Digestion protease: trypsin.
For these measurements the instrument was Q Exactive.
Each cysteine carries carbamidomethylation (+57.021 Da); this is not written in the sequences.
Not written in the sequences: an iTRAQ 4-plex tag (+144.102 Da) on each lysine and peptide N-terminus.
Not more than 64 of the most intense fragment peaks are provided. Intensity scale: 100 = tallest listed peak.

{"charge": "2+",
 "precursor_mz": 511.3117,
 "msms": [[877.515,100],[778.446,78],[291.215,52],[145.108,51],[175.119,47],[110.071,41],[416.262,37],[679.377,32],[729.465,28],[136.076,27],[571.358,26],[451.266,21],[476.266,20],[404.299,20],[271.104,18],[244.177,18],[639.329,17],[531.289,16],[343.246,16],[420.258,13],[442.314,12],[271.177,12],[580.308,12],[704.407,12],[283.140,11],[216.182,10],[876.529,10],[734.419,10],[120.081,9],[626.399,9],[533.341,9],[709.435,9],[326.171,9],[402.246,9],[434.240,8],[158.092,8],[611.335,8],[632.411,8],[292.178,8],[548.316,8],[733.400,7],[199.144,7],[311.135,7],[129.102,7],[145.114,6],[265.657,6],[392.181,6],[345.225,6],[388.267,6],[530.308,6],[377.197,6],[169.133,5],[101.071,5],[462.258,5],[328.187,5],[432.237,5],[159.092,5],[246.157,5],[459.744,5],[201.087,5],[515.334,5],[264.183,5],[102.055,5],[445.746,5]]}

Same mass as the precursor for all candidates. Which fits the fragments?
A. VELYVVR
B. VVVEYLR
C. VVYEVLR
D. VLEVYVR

B, sequence VVVEYLR. Tally of matched b and y ions: 3 for A, 10 for B, 6 for C and 3 for D.

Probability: 0.99
Annotated peaks:
778.446 → y6
145.108 → intact tag
175.119 → y1
679.377 → y5
136.076 → imm Y
571.358 → b4
451.266 → y3
244.177 → b1
343.246 → b2
442.314 → b3
271.177 → y2-NH3
580.308 → y4
216.182 → a1
734.419 → b5
434.240 → y3-NH3
158.092 → y1-NH3
392.181 → int(VEY)
328.187 → int(VVE)
102.055 → imm E